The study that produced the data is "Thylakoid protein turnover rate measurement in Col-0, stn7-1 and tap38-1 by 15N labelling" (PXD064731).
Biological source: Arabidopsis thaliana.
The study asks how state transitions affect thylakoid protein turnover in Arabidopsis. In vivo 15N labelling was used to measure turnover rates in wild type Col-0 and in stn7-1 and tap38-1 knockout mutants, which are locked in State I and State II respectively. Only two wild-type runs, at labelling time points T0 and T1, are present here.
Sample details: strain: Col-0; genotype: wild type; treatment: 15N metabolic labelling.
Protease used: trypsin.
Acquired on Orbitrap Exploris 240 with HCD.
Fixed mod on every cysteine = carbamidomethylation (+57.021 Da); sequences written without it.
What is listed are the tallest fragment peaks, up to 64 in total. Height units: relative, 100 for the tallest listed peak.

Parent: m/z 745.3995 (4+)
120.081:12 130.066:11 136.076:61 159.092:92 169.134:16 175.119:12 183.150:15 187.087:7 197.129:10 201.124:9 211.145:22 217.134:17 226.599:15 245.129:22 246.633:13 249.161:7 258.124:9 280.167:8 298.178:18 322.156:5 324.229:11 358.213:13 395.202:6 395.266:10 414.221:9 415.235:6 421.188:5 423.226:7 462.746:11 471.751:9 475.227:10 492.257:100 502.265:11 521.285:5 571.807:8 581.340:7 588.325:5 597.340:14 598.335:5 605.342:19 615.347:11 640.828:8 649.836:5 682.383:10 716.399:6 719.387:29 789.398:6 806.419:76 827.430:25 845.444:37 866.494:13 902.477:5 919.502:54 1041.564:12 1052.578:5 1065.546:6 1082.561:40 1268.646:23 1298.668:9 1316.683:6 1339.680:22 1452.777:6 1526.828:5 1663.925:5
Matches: {"PFIGSLETPVTSSPLIAWYLSNLPGYR": "very high, 98%"}
PTMs: none; Molecular formula: C141H212N32O39; Precursor error: +3.3 ppm; Bonds covered: 19 of 26; Organism: Arabidopsis thaliana; Cleavage: one end was not made by the enzyme
What each peak is: immonium F = 120.08, immonium Y = 136.08, immonium W = 159.09, internal PV-CO = 169.13, y1 = 175.12, internal PL-CO = 183.15, internal PV = 197.13, internal SL = 201.12, internal PL = 211.15, a2 = 217.13, b2 = 245.13, y4 2+ = 246.63, internal AW = 258.12, internal TPV-H2O = 280.17, internal TPV = 298.18, internal PLI = 324.23, b3 = 358.21, y3 = 395.20, internal PLIA = 395.27, b4 = 415.24, internal AWY = 421.19, y4-NH3 = 475.23, y4 = 492.26, b5 = 502.27, b6-H2O = 597.34, y5 = 605.34, b6 = 615.35, y6 = 719.39, y7-NH3 = 789.40, y7 = 806.42, b8-H2O = 827.43, b8 = 845.44, y8-NH3 = 902.48, y8 = 919.50, b10 = 1041.56, y9-NH3 = 1065.55, y9 = 1082.56, y10 = 1268.65, b13-H2O = 1298.67, b13 = 1316.68, y11 = 1339.68, y12 = 1452.78, b15 = 1526.83